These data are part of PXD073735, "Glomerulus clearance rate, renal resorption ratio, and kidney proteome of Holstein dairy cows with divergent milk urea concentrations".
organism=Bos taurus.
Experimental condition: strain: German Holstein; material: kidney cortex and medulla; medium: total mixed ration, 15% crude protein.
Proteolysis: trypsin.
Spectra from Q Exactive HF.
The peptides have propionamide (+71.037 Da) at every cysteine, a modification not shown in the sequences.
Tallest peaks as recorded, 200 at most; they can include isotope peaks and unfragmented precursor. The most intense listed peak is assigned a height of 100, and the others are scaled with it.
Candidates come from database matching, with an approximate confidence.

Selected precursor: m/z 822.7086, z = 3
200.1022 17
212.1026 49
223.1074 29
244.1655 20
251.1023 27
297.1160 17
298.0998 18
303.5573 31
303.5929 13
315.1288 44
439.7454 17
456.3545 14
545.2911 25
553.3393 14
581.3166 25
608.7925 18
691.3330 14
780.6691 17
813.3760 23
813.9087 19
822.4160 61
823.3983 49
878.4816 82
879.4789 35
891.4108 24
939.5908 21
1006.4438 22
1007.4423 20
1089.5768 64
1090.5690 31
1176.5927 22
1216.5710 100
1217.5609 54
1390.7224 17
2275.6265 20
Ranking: {"SYLSM[Oxidation]VGSCCTSPNPTVCFLK": 0.90}
Modified residues: oxidation on M5 | Molecular formula: C105H168N26O34S4 | Share of listed intensity explained: 30% | Cleavages seen: 5 of 20 | Order not shown by the fragments: S1-Y2, L3-S8, C9-S12, P13-N14, P15-V17, C18-K21
Marked peaks: 581.32 [y4] | 878.48 [y7] | 439.75 [y7²⁺] | 1089.58 [y9] | 545.29 [y9²⁺] | 813.38 [y13²⁺] | 251.10 [b2] | 223.11 [a2] | 879.48 [y7 isotope]